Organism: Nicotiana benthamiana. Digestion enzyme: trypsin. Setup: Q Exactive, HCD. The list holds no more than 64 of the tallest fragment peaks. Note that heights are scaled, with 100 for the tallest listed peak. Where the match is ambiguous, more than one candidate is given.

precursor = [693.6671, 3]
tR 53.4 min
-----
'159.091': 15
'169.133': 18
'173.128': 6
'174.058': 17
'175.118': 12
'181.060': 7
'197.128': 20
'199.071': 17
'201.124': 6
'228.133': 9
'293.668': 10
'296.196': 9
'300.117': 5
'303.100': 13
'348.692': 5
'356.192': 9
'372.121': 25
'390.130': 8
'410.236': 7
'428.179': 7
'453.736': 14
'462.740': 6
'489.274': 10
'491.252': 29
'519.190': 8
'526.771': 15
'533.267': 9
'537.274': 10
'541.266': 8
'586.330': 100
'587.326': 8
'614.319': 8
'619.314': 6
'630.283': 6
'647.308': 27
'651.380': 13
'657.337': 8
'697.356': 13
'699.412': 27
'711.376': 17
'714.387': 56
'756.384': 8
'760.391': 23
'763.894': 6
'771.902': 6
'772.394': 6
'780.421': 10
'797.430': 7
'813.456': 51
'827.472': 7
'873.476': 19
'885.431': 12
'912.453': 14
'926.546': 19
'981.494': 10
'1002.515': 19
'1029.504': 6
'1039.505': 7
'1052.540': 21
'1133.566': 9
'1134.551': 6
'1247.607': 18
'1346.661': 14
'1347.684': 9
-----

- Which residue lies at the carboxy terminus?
  Residue: arginine (R).

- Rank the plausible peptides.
  (ac)-MESFPVVNMELLNTEQR
Posterior probability: 99%

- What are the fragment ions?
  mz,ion
175.118,y1+
533.267,y4+
647.308,y5+
760.391,y6+
873.476,y7+
1002.515,y8+
1133.566,y9+
1247.607,y10+
1346.661,y11+
771.902,y13++
174.058,b1+
303.100,b2+
390.130,b3+
630.283,y5-NH3+
372.121,b3-H2O+
519.190,b4-H2O+
296.196,int. PVV
410.236,int. PVVN

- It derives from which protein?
  aminocyclopropanecarboxylate oxidase (NbACO2a, A0A0F7QZM4), residues 1 to 17.

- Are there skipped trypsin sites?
  No, none.

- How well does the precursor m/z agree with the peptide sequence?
  Error -0.9 ppm vs. calculated m/z 693.6677.

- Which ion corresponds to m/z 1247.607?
  m/z 1247.607 is assigned as y10+, that is, the last 10 residues (NMELLNTEQR), charge 1+.